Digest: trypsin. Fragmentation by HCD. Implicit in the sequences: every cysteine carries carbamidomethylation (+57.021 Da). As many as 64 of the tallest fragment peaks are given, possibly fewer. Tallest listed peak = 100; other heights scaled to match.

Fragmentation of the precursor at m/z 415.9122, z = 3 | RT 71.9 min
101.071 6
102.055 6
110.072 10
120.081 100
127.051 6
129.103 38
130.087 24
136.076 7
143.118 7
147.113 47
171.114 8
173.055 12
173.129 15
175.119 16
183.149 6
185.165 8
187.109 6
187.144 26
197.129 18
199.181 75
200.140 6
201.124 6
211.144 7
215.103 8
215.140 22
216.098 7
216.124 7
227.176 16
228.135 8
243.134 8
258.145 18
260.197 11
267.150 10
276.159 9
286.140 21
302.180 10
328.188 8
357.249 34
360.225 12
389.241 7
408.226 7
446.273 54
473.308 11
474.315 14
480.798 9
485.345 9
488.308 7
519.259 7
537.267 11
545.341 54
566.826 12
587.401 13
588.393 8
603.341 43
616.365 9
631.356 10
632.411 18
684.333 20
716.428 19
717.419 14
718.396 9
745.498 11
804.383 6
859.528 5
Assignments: {"y1 +K": 147.113, "y2 +I": 260.197, "y3 +P": 357.249, "y4 +K": 485.345, "y5 +F": 632.411, "y6 +L": 745.498, "y8^2 +TN": 480.798, "y10^2 +GD": 566.826, "b2 +LG": 171.114, "b3 +D": 286.140, "y1-H2O": 129.103, "y1-NH3": 130.087, "a2": 143.118, "a3": 258.145, "F immonium": 120.081}
Likeliest peptide: LGDTNLFKPIK (high)
Mods: none
Formula: C58H96N14O16
Calculated mass: 1244.7129 Da
Matched intensity: 35%
Backbone bonds with an ion: 9 of 10
Neutral mass: 1244.715 Da
Peptide ends: one end was not made by the enzyme